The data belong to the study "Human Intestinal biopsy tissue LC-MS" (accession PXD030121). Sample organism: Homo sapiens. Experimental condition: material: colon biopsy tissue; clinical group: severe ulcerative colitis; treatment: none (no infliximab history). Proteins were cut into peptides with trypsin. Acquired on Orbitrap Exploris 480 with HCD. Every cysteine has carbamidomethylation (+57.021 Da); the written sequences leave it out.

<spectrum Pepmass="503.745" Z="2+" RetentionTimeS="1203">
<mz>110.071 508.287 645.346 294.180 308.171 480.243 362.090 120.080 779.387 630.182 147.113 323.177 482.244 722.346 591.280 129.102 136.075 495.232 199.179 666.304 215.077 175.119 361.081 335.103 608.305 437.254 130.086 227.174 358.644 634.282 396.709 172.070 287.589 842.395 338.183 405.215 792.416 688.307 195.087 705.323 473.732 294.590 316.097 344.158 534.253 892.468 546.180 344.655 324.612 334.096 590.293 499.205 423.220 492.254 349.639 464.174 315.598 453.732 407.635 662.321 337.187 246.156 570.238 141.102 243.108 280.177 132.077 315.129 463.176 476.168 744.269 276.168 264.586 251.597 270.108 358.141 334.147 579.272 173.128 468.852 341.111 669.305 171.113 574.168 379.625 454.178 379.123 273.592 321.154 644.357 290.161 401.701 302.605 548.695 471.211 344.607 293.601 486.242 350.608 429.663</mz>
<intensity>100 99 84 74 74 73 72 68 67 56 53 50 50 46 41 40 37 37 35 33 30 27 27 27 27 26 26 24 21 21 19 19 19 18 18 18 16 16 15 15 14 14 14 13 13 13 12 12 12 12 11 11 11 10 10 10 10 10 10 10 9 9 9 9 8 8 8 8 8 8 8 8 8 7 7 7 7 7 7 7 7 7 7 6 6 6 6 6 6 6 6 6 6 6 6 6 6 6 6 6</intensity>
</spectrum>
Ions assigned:
175.119 y1+
338.183 y2+
437.254 y3+
508.287 y4+
645.346 y5+
323.177 y5++
792.416 y6+
396.709 y6++
453.732 y7++
215.077 b2+
499.205 b4+
570.238 b5+
669.305 b6+
321.154 y2-NH3+
334.147 a3+
471.211 a4+
495.232 p-NH3++
308.171 int. HAV
110.071 imm. H
120.080 imm. F
136.075 imm. Y
Rank 1: [+43.0058]-GNFHAVYR - very likely, 85%
PTMs: carbamylation on the N-terminus; Elemental formula: C45H63N15O12; Calculated monoisotopic mass: 1005.4781 Da; Explained intensity: 35%; Cleavages seen: 7 of 7; From protein: Protein S100-A8 (S100A8, P05109); Protein positions: 24-31; Measured neutral mass: 1005.475 Da